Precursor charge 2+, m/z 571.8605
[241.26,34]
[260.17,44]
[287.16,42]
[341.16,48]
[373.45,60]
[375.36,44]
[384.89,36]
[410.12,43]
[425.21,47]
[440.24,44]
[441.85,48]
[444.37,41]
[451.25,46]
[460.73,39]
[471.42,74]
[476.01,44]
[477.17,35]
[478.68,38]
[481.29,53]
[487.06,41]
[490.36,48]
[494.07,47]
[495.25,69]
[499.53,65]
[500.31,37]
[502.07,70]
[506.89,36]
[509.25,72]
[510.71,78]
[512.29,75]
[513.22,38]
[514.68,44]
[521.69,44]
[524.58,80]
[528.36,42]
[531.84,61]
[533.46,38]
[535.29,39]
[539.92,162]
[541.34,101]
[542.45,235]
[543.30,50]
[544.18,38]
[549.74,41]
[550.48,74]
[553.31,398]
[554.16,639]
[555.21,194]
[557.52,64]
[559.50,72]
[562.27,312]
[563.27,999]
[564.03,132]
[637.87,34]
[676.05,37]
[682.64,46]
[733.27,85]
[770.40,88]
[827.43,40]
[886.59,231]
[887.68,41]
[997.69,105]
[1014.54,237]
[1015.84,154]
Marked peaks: 260.17 (y2) | 444.37 (y4) | 1014.54 (y9) | 770.40 (b7) | 997.69 (y9-NH3) | 425.21 (b4-NH3) | 563.27 (prec-H2O++)
Sequence: QSLP[+15.9949]IK[+15.9949]AILK
Confidence: 60%
Neutral mass: 1141.706 Da

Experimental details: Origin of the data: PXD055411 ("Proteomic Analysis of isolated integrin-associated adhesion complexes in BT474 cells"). Biological source: Homo sapiens. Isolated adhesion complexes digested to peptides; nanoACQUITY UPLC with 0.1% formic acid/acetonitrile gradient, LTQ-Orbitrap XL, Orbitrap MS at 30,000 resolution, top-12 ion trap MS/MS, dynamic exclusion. Recorded for this sample: strain: BT474; material: isolated integrin-associated adhesion complexes. Fragment m/z values are accurate only to about 0.5.